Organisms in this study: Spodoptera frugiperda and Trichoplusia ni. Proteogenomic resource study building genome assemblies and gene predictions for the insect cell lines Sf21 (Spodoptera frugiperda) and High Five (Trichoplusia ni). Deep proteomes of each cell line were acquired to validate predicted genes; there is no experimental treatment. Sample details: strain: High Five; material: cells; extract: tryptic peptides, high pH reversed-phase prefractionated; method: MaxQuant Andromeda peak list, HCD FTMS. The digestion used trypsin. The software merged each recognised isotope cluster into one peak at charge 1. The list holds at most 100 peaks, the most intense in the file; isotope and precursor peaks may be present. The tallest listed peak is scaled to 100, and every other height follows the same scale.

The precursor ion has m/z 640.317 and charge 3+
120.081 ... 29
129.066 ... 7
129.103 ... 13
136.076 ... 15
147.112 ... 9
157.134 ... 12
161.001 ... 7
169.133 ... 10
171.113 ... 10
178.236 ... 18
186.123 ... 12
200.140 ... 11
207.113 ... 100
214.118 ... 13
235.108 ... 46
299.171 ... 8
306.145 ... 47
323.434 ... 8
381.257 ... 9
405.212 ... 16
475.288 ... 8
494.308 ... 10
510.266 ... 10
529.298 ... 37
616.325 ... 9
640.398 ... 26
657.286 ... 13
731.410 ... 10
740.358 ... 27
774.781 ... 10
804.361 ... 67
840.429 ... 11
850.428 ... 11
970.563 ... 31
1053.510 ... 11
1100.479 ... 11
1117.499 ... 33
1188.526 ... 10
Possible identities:
  SFAVVNLAGQQFM(ox)DFTK: 99%
Share of listed intensity explained: 64% | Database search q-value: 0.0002 | Source protein: Epimerase family protein SDR39U1 isoform X1 (LOC113496065, A0A7E5VRH2) | Protein positions: 60-76 | Protein's organism: Trichoplusia ni
Interpreted peaks:
m/z 147.112: y1
m/z 657.286: y5
m/z 804.361: y6
m/z 1117.499: y9
m/z 1188.526: y10
m/z 235.108: b2
m/z 306.145: b3
m/z 405.212: b4
m/z 731.410: b7
m/z 129.103: y1-18
m/z 740.358: y6-64
m/z 1100.479: y9-17
m/z 207.113: a2
m/z 129.066: internal AG
m/z 171.113: internal AV
m/z 186.123: internal VN-28
m/z 214.118: internal VN
m/z 299.171: internal NLA
m/z 120.081: F immonium